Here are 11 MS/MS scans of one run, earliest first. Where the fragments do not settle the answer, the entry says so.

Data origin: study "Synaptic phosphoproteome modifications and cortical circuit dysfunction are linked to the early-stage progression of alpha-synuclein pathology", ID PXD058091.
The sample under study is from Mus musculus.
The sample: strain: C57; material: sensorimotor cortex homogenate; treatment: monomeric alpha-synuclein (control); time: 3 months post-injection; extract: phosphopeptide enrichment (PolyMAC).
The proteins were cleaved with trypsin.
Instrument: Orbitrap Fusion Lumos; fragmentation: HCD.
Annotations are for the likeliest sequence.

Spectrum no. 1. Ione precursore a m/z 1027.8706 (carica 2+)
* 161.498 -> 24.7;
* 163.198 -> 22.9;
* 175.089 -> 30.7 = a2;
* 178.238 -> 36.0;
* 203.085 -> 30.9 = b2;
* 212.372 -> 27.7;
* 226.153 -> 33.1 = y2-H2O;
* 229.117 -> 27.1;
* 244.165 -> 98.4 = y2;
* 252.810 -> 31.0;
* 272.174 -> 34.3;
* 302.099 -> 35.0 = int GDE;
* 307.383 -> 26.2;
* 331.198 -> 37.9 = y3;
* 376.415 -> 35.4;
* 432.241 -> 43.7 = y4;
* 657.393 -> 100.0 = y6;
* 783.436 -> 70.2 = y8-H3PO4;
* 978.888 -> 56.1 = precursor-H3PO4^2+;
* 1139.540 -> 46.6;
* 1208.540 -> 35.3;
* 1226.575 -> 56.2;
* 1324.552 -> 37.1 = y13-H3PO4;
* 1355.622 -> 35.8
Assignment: AMGDEESGDS[+79.9663]DGS[+79.9663]PKTSPK
Estimated probability: 0.75
Close rivals: AMGDEES[+79.9663]GDSDGS[+79.9663]PKTSPK 0.15
Too few site-determining ions to place the modification firmly.

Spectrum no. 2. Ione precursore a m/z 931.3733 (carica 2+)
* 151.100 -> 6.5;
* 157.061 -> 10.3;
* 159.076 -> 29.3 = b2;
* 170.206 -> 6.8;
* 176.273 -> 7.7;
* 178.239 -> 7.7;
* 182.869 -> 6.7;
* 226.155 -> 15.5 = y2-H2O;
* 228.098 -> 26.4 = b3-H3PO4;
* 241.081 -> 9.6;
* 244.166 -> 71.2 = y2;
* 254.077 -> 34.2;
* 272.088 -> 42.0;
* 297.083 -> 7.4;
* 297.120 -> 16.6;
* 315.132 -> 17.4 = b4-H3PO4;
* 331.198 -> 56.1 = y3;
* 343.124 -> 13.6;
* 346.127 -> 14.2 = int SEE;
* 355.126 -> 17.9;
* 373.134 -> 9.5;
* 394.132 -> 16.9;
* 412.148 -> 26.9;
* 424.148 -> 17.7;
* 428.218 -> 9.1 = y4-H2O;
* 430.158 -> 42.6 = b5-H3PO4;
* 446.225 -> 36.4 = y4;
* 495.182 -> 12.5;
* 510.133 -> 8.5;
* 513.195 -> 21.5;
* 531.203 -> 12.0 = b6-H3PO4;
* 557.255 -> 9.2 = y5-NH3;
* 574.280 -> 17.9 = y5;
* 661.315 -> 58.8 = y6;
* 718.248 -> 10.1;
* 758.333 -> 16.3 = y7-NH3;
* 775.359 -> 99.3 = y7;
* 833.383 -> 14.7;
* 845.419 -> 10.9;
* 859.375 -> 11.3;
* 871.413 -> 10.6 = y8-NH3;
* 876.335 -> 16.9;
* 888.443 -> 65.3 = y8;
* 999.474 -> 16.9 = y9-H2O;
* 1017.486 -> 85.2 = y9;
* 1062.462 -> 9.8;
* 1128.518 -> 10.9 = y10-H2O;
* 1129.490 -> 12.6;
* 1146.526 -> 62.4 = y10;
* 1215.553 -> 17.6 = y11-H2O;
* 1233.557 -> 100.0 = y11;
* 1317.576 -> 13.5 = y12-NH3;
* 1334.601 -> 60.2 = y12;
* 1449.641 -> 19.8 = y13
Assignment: SAS[+79.9663]SDTSEELNSQDSPK
Estimated probability: 0.85
Close rivals: SASS[+79.9663]DTSEELNSQDSPK 0.10
Too few site-determining ions to place the modification firmly.

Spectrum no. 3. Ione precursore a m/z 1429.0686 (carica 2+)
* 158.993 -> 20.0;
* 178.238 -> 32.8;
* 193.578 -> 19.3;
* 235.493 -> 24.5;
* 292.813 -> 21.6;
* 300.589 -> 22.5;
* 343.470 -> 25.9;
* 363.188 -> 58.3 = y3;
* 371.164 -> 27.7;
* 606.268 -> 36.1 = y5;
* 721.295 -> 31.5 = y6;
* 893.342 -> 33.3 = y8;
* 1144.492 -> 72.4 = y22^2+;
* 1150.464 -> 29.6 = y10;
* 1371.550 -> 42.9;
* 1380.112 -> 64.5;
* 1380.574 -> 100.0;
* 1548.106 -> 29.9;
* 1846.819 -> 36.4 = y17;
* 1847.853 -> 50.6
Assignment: SGDET[+79.9663]PGSEAPGDKAVEEQGDDQDSEK
Estimated probability: 0.70
Close rivals: S[+79.9663]GDETPGSEAPGDKAVEEQGDDQDSEK 0.20
Too few site-determining ions to place the modification firmly.

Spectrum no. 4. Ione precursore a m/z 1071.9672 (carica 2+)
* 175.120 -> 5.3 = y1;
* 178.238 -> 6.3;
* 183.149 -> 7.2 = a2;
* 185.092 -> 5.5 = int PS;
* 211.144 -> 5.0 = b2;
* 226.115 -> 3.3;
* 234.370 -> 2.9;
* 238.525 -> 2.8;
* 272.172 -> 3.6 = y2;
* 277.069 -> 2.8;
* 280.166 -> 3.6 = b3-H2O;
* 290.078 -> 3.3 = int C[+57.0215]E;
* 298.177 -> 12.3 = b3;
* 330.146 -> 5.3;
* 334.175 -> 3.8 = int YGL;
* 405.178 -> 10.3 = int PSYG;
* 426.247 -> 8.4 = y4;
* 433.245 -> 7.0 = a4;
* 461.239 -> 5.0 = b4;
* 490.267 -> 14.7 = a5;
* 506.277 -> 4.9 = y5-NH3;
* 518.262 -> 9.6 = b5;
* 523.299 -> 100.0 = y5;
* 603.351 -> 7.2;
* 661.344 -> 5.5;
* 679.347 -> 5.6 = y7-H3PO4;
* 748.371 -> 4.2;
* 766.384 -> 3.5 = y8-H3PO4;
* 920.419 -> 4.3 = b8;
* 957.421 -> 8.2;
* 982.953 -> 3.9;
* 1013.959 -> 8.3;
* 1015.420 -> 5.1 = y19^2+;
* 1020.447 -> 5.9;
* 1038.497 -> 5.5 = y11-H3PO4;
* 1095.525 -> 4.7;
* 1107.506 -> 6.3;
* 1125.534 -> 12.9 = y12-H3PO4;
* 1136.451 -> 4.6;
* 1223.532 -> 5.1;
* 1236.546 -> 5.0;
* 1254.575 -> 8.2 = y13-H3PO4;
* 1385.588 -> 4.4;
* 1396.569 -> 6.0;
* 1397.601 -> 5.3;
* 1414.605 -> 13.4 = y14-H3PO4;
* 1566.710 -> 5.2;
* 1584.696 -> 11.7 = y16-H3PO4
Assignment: LPSYGLC[+57.0215]ESGNTSSS[+79.9663]PPGPR
Estimated probability: 0.80
Close rivals: LPSYGLC[+57.0215]ESGNTSS[+79.9663]SPPGPR 0.10; LPSYGLC[+57.0215]ESGNTS[+79.9663]SSPPGPR 0.05
Too few site-determining ions to place the modification firmly.

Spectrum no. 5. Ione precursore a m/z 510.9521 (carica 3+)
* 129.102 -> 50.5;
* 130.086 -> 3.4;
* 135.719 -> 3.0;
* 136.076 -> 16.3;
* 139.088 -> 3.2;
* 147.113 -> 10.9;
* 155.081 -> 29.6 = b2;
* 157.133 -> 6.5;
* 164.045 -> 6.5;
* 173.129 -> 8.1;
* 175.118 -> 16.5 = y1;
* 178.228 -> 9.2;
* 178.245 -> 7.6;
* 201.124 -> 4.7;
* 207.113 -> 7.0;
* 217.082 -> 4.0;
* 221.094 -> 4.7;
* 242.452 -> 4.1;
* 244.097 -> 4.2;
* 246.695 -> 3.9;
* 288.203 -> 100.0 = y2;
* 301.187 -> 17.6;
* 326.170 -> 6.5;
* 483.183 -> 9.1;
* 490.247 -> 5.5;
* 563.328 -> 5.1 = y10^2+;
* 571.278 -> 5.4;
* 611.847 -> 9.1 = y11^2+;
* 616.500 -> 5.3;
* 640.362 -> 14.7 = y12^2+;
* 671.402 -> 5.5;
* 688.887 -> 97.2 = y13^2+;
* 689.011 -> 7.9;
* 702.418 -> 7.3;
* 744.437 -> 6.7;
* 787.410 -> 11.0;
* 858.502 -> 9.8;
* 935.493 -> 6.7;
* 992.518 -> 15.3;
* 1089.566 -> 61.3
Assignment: GPPGPPGGLRIEDIR
Estimated probability: 0.90

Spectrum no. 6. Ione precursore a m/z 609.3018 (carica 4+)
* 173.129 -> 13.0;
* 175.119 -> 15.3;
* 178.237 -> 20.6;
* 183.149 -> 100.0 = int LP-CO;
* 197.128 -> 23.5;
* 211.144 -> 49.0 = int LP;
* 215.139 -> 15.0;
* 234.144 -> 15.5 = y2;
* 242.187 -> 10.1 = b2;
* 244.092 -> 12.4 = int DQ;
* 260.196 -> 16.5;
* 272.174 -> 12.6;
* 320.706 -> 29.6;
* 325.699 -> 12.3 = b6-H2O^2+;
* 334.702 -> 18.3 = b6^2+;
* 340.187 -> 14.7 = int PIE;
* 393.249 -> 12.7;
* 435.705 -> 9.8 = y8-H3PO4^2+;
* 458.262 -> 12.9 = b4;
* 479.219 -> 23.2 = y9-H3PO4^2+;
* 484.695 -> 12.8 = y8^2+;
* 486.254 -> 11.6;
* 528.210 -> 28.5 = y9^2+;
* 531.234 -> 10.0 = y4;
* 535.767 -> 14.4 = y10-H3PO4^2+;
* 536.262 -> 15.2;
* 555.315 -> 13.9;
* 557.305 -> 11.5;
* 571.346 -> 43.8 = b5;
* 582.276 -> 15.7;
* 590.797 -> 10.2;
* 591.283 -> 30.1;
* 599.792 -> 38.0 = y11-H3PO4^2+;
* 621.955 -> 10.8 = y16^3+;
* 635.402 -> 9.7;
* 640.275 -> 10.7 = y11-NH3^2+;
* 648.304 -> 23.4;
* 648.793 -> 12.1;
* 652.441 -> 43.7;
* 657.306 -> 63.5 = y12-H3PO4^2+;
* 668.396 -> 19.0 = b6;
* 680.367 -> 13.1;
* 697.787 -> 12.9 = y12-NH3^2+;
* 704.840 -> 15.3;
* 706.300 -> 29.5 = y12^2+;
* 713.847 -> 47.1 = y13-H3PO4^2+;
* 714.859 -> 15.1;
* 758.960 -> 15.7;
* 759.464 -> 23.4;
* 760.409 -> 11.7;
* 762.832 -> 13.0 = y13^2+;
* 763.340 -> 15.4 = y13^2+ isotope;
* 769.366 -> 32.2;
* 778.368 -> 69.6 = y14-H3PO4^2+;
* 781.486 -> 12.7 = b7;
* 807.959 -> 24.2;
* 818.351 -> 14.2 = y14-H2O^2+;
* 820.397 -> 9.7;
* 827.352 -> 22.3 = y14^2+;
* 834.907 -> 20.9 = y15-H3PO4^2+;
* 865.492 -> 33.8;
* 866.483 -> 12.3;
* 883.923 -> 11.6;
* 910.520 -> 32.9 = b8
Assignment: IKESLPIELDQLSGRGS[+79.9663]C[+57.0215]HSK
Estimated probability: 0.90

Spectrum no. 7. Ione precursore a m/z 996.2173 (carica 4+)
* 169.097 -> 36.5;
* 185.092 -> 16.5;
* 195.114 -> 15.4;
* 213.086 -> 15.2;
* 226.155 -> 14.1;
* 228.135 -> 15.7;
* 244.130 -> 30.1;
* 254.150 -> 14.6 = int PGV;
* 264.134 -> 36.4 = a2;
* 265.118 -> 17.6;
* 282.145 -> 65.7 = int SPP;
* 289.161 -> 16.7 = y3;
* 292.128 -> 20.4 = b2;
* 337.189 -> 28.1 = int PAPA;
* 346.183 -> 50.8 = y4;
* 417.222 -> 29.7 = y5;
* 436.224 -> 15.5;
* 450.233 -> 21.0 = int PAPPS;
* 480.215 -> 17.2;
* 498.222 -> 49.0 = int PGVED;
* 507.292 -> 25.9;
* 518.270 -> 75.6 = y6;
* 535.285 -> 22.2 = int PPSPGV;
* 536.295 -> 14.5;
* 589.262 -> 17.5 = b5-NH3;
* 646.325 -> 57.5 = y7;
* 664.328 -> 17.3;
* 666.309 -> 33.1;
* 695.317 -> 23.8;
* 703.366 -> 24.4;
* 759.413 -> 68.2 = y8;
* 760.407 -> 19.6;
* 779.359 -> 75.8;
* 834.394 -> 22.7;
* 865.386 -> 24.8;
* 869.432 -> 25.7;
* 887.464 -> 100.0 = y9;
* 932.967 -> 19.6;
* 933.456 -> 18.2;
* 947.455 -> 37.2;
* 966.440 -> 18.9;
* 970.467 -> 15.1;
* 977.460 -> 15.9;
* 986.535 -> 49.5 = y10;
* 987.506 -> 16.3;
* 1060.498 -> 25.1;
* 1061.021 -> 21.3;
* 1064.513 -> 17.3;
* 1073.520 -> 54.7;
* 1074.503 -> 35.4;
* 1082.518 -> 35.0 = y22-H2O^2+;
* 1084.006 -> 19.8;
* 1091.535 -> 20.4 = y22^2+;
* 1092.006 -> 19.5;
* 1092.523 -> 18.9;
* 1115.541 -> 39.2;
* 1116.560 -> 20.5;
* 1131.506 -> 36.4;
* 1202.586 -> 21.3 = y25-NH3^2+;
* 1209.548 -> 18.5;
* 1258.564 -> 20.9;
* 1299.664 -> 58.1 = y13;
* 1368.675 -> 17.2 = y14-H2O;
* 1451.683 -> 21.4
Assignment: QYLNSPPS[+79.9663]PGVEDPAPAPPSPGVC[+57.0215]TSPSEVQLQTAGGGR
Estimated probability: 0.35
Close rivals: QYLNSPPSPGVEDPAPAPPSPGVC[+57.0215]TS[+79.9663]PSEVQLQTAGGGR 0.25; QYLNSPPSPGVEDPAPAPPS[+79.9663]PGVC[+57.0215]TSPSEVQLQTAGGGR 0.20; QYLNS[+79.9663]PPSPGVEDPAPAPPSPGVC[+57.0215]TSPSEVQLQTAGGGR 0.05
Too few site-determining ions to place the modification firmly.

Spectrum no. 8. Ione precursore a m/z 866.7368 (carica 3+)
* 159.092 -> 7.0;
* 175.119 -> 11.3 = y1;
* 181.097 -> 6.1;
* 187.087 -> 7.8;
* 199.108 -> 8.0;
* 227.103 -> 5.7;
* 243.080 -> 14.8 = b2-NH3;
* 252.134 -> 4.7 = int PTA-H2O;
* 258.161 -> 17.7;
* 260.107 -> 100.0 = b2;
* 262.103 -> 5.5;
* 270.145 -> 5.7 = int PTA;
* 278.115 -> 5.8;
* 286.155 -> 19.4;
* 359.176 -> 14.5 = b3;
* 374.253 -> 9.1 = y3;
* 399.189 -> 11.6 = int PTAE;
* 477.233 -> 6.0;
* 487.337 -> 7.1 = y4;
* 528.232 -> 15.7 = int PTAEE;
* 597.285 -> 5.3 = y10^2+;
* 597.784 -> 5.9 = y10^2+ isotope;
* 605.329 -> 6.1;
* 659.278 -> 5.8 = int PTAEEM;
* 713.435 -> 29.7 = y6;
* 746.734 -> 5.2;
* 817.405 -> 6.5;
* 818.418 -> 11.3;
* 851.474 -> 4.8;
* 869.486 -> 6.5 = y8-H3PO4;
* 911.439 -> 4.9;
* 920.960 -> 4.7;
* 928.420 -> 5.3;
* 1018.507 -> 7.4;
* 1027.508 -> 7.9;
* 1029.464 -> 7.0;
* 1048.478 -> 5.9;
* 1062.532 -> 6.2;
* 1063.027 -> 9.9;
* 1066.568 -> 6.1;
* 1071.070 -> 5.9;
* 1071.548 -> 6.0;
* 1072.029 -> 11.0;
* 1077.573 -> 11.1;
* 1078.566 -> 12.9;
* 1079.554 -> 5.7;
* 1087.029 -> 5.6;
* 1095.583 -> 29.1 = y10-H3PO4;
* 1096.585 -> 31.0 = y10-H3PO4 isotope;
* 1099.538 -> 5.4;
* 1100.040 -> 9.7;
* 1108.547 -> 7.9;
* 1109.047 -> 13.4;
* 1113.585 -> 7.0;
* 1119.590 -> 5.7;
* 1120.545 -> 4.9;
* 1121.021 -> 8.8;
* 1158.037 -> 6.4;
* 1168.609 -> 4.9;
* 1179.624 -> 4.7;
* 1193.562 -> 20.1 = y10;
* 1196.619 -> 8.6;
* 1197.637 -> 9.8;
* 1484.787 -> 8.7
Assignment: MQVPTAEEMSSLTPESS[+79.9663]PELAKR
Estimated probability: 0.75
Close rivals: MQVPTAEEMSSLTPES[+79.9663]SPELAKR 0.15
Too few site-determining ions to place the modification firmly.

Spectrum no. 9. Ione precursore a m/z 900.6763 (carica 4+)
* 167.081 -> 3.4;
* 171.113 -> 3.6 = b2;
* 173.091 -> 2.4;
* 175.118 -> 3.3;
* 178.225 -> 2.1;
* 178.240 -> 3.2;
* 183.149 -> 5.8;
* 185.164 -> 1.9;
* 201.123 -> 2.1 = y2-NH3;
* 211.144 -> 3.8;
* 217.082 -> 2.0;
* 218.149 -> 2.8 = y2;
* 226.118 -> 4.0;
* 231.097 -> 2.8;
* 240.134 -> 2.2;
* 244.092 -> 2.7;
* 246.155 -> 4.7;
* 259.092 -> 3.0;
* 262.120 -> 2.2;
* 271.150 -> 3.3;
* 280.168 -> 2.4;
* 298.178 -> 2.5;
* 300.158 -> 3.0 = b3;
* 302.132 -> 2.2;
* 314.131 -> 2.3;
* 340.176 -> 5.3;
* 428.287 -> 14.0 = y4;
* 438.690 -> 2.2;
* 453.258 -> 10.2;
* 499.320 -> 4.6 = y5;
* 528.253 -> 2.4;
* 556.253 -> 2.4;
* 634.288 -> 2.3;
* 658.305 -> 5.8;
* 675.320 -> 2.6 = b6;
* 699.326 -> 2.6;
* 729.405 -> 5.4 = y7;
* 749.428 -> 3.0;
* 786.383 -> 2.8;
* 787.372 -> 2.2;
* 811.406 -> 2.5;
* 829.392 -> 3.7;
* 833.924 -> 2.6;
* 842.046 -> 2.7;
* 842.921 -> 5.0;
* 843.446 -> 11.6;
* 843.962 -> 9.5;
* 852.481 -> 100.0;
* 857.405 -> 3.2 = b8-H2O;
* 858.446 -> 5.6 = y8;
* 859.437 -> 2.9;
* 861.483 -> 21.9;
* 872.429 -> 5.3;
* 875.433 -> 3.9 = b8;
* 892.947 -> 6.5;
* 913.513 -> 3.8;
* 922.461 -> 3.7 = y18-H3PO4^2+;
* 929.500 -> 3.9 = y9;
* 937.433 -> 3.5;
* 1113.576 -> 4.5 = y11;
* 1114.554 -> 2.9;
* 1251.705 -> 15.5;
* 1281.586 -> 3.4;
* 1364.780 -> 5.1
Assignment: VAEFNNVTPLSEEEVTSVKDMS[+79.9663]PSAETEAPLAK
Estimated probability: 0.65
Close rivals: VAEFNNVTPLSEEEVTS[+79.9663]VKDMSPSAETEAPLAK 0.10; VAEFNNVTPLSEEEVT[+79.9663]SVKDMSPSAETEAPLAK 0.05
Too few site-determining ions to place the modification firmly.

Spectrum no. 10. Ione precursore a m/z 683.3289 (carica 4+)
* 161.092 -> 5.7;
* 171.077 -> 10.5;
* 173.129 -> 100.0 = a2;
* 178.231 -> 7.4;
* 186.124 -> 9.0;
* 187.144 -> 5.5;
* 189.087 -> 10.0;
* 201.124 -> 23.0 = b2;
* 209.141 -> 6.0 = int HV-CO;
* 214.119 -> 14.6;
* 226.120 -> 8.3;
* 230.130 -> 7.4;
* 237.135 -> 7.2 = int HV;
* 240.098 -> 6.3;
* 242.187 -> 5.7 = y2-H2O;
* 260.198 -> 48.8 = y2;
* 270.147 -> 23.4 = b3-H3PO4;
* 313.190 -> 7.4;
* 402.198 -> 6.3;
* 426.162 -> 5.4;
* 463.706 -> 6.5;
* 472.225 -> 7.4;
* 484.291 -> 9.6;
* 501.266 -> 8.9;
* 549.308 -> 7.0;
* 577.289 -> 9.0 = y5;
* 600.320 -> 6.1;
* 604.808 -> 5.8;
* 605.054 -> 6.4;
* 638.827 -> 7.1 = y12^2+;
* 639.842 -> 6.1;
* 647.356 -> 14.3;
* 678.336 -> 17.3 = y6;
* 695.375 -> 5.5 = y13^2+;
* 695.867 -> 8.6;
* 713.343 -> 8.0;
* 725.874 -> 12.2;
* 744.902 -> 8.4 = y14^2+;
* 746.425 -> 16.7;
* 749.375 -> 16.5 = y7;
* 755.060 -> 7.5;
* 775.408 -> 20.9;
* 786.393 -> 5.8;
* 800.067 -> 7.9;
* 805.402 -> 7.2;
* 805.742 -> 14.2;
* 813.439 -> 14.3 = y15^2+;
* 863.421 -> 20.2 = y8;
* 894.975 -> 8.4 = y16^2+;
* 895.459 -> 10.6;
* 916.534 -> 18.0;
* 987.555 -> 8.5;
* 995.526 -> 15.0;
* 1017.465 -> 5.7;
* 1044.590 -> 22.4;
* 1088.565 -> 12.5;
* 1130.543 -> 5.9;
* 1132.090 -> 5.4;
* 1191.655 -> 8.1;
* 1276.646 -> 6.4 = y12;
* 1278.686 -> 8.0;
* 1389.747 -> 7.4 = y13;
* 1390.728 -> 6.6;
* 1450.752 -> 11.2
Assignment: SLS[+79.9663]TSGESLYHVLGLDKNATSDDIK
Estimated probability: 0.40
Close rivals: SLSTS[+79.9663]GESLYHVLGLDKNATSDDIK 0.25; SLSTSGES[+79.9663]LYHVLGLDKNATSDDIK 0.20; SLST[+79.9663]SGESLYHVLGLDKNATSDDIK 0.10
Too few site-determining ions to place the modification firmly.
Apparently also in the isolation window: TSVNVVGDSFGAGIVYHLSK (3+, m/z 684.03): b2 189.087, y4 484.291, y5 647.356, y6 746.425, y8 916.534, y10 1044.590, y14 1450.752

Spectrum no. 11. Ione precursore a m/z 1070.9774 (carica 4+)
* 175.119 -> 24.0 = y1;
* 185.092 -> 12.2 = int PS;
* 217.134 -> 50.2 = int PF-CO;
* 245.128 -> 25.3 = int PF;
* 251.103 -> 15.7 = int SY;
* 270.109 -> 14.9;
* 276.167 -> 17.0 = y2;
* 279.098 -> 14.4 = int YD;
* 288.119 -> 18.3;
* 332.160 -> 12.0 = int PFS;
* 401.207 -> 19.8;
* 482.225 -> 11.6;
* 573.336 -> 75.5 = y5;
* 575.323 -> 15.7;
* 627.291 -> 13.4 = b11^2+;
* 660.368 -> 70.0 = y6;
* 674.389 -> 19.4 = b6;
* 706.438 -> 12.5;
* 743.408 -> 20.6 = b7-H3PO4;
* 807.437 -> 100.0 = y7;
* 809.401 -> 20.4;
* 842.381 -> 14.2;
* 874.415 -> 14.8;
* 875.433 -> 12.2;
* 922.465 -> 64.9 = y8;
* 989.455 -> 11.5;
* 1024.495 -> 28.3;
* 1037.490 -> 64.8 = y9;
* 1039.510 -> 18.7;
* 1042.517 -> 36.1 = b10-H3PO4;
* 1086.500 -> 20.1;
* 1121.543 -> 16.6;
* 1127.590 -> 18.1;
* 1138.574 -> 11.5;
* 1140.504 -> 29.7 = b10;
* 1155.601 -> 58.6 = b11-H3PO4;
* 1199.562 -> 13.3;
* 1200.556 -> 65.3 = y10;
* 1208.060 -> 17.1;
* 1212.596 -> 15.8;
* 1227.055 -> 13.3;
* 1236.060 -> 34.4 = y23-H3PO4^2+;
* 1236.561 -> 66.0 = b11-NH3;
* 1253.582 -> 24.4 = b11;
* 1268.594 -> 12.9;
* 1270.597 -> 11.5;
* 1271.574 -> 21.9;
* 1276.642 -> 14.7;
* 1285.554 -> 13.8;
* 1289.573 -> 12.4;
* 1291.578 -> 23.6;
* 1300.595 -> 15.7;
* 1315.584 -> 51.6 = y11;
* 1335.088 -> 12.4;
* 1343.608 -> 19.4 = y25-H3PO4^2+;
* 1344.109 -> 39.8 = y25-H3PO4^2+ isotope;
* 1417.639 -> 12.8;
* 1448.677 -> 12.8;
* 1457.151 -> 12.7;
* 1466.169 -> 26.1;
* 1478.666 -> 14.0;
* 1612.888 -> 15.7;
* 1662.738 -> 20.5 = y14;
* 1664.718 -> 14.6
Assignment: VKEFGIS[+79.9663]PSDIPFSQGGGSRPDLS[+79.9663]PSYDYDDFSPSITR
Estimated probability: 0.65
Close rivals: VKEFGIS[+79.9663]PSDIPFSQGGGS[+79.9663]RPDLSPSYDYDDFSPSITR 0.15
Too few site-determining ions to place the modification firmly.